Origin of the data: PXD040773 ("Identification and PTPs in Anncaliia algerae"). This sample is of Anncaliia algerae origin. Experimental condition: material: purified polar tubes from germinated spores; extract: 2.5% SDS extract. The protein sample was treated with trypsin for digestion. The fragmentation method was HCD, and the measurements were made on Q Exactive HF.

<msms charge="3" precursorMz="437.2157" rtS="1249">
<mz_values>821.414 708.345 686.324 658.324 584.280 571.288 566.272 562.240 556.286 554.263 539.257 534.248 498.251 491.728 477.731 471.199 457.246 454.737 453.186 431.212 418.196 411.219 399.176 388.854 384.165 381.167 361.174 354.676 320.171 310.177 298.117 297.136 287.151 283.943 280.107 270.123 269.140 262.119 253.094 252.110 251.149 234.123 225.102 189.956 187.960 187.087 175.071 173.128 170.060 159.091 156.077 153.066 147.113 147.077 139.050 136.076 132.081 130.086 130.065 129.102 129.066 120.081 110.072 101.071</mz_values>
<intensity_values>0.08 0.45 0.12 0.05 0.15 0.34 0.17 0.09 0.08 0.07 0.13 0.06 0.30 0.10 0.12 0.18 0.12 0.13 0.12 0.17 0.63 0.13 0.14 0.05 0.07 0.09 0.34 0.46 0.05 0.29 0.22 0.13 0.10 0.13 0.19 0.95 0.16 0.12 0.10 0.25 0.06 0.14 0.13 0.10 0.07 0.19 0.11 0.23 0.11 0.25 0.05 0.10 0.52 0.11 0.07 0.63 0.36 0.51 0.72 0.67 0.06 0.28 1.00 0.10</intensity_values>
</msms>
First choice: QWSSIHNFYK
How sure: firm
PTMs: none; Chemical formula: C62H84N16O16; Explained intensity: 66%; Bonds covered: 8 of 9; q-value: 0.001; From protein: Uncharacterized protein (H312_02261, A0A059F030); Organism: Anncaliia algerae; Precursor neutral mass: 1308.625 Da; Order not shown by the fragments: Q1-W2
Peaks accounted for:
101.071: a1
110.072: imm(H)
120.081: imm(F)
129.102: y1-H2O
130.086: y1-NH3
136.076: imm(Y)
147.077: y2-NH3^2
147.113: y1
159.091: imm(W)
175.071: int. SS
234.123: int. NF-CO
251.149: int. IH
252.110: int. HN
262.119: int. NF
287.151: a2
297.136: b2-H2O
298.117: b2-NH3
310.177: y2
354.676: y5^2
361.174: b6-H2O^2
384.165: b3-H2O
399.176: int. HNF
411.219: y6^2
418.196: b7-H2O^2
431.212: precursor-H2O^3
454.737: y7^2
457.246: y3
471.199: b4-H2O
491.728: b8-H2O^2
498.251: y8^2
554.263: y4-NH3
562.240: int. HNFY
571.288: y4
584.280: b5-H2O
708.345: y5